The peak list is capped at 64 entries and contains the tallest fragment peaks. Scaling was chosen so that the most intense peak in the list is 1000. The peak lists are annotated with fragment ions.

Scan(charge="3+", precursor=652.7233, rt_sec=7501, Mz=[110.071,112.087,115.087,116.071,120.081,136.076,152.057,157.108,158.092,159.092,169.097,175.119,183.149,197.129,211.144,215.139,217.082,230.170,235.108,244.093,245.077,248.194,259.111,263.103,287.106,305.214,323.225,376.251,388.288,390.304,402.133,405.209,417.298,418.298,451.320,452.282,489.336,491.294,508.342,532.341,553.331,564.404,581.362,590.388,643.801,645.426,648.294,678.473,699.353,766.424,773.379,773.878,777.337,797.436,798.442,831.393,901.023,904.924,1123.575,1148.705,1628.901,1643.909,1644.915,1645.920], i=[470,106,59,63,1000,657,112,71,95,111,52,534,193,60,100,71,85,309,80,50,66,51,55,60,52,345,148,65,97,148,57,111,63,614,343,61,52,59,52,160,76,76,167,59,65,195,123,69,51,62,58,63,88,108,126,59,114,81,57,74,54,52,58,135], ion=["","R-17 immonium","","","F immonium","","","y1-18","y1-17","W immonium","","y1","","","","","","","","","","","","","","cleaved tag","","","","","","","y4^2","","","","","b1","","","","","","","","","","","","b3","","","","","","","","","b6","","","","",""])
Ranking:
1) [TMTpro]-WFQLEDLIK[TMTpro]R, probability 90%
Modifications: a TMTpro tag on the N-terminus and a TMTpro tag on K9; Elemental formula: C80[13C]14H148N18[15N]4O22; Theoretical neutral mass: 1955.1490 Da; Mass error: -0.5 ppm; Intensity explained: 28%; Bond coverage: 4 of 9; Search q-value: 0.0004; Neutral mass: 1955.148 Da; Order not shown by the fragments: F2-Q3, L4-D6, L7-K9

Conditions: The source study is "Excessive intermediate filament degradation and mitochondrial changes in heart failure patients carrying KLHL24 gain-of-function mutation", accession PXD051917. The sample analysed here came from Homo sapiens. Proteins were proteolysed with trypsin. Spectra were acquired by HCD fragmentation; the instrument was Orbitrap Exploris 480.